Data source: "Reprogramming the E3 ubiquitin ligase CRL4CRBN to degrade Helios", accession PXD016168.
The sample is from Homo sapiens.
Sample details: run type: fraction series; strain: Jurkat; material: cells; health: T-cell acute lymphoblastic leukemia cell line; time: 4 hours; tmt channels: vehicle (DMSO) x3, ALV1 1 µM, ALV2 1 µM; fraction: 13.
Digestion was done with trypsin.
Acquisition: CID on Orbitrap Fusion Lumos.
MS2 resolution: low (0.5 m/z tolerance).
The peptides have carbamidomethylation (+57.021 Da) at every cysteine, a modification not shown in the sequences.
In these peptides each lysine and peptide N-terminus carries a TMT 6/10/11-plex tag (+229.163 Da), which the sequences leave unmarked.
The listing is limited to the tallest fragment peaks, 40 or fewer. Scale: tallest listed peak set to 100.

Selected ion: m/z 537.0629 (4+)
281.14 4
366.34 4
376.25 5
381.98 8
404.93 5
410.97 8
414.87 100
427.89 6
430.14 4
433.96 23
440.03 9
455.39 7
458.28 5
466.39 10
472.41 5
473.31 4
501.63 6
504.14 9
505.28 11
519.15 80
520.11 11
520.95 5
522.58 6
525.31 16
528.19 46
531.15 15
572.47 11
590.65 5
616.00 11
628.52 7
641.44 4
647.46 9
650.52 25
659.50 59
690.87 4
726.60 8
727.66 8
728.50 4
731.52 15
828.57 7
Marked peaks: 505.28 y2+; 731.52 y4+; 366.34 y4++; 828.57 y5+; 414.87 y5++; 647.46 y10++; 455.39 b5++; 504.14 b6++; 572.47 b7++; 616.00 b8++; 659.50 b9++; 440.03 b9+++; 650.52 b9-H2O++
Hits: {"KPAPGPHSSPPEEK": 0.99}
Modifications: only the fixed ones
Elemental formula: C88[13C]12H160N21[15N]3O27
Calculated monoisotopic mass: 2144.2198 Da
Share of listed intensity explained: 47%
Protein match: Paired amphipathic helix protein Sin3b (SIN3B, O75182)
Position in protein: 732-745
Observed mass: 2144.222 Da